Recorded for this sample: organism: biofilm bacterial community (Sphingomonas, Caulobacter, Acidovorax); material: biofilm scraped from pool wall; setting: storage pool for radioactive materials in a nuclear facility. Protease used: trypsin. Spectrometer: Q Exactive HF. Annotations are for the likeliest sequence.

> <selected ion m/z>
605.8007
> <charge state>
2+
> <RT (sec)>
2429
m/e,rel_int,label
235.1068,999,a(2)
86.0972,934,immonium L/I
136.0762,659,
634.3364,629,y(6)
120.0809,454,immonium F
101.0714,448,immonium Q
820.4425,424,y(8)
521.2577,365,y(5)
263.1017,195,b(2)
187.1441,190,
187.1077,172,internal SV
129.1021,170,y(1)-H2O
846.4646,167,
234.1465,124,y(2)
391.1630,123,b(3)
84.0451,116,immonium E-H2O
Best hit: DFQSVIGTESK
Certainty: 99%
Not ruled out: none close
Theoretical neutral mass: 1209.5877 Da | Share of listed intensity explained: 84% | Backbone bonds with an ion: 5 of 10 | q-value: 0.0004 | Stretches of unproven order: D1-F2, S4-V5, G7-E9, S10-K11